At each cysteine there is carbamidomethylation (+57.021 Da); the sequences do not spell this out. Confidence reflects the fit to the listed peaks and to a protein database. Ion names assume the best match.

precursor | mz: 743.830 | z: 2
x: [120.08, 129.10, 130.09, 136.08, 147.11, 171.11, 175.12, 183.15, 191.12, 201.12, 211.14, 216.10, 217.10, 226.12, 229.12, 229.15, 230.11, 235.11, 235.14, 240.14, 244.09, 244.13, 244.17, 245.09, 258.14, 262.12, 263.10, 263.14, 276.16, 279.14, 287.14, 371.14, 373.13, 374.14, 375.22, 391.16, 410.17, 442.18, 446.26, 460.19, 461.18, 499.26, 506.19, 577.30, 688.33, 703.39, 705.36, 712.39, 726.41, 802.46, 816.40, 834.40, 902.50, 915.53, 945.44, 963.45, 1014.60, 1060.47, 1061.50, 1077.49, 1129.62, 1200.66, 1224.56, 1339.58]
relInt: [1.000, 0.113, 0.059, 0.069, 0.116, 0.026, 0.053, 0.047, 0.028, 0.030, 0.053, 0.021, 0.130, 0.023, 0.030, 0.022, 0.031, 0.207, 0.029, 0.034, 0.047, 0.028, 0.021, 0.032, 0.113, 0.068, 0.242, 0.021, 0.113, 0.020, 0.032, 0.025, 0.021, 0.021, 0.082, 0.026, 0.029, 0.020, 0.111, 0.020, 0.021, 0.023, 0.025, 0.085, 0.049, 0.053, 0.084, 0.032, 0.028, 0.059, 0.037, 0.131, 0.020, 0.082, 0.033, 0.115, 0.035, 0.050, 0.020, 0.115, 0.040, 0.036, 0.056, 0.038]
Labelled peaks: nothing assigned
Assignment: none found

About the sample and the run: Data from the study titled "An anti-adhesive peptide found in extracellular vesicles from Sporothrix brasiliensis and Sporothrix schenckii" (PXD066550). Origin (species): Sporothrix sp. The peptides result from digestion with trypsin. Instrument used: Orbitrap Exploris 480. Fragmentation used: HCD.